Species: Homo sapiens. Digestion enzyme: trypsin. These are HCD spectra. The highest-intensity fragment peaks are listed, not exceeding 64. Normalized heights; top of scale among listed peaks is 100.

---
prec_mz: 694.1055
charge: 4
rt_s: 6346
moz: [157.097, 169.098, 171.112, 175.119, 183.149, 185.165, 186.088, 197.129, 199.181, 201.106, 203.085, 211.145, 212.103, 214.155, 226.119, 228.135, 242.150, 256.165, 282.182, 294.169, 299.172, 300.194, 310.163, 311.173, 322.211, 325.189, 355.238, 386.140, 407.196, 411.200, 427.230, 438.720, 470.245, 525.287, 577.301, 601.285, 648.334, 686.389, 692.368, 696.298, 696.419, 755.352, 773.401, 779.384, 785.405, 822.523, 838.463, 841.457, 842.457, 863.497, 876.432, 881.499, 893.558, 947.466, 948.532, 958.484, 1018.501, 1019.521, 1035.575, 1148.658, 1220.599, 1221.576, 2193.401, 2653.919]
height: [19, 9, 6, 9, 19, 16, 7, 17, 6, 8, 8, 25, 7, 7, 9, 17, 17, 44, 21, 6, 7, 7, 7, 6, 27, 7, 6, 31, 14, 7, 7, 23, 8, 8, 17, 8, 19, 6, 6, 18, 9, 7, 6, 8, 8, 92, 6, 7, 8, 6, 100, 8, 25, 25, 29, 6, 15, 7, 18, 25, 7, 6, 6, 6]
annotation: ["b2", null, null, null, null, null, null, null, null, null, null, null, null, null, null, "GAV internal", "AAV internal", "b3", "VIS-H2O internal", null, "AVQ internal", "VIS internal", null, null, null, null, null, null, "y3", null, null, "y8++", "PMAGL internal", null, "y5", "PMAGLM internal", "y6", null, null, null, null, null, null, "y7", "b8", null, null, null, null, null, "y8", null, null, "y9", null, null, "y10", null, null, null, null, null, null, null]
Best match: GVVISEEAATAAVQGAVAMAAPMAGLMEK, probability 0.90
PTMs: none
Formula: C118H201N31O39S3
Theoretical neutral mass: 2772.3860 Da
Precursor error: +2.5 ppm
Organism: Homo sapiens
Precursor neutral mass: 2772.393 Da